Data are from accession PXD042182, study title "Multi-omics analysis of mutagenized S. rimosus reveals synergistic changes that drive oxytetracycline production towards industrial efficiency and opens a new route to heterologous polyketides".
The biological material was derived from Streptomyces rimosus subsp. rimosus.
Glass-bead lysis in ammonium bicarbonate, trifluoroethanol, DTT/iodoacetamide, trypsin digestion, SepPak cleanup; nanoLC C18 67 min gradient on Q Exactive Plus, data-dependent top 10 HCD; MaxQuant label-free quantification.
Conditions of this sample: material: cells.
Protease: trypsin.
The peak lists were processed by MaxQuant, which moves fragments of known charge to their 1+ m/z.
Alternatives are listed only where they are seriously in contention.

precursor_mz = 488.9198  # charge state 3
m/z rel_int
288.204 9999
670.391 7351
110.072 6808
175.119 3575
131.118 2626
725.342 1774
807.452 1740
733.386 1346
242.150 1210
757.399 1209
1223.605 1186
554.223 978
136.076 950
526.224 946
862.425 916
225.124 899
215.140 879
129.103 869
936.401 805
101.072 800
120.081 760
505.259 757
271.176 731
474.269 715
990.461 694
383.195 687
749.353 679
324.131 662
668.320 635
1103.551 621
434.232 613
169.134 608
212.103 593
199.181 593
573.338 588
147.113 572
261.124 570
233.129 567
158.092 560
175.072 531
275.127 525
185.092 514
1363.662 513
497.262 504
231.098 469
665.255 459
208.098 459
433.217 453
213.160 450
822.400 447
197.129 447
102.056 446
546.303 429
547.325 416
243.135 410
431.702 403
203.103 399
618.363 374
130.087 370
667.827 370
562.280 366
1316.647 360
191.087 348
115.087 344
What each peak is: 101.072 Imm-Q; 102.056 Imm-E; 110.072 Imm-H; 158.092 y1-NH3+; 169.134 internal PV-CO; 175.119 y1+; 197.129 internal PV; 203.103 internal TE-CO; 225.124 b2-NH3+; 231.098 internal TE; 242.150 b2+; 271.176 y2-NH3+; 288.204 y2+; 324.131 internal GEH; 383.195 internal PVAD; 474.269 y4+; 497.262 y9++; 573.338 y5+; 667.827 y12-NH3++; 670.391 y6+; 807.452 y7+; 1223.605 y11+
Peptide: LQTEGEHPVADLR
Chance of being right: 99%
Mods: none | Formula: C62H101N19O22 | Monoisotopic mass: 1463.7369 Da | Precursor mass error: +0.5 ppm | Intensity explained: 58% | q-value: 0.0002 | Taxon: Streptomyces rimosus | Neutral mass: 1463.738 Da | Order not shown by the fragments: L1-Q2, T3-E4, G5-E6, A10-D11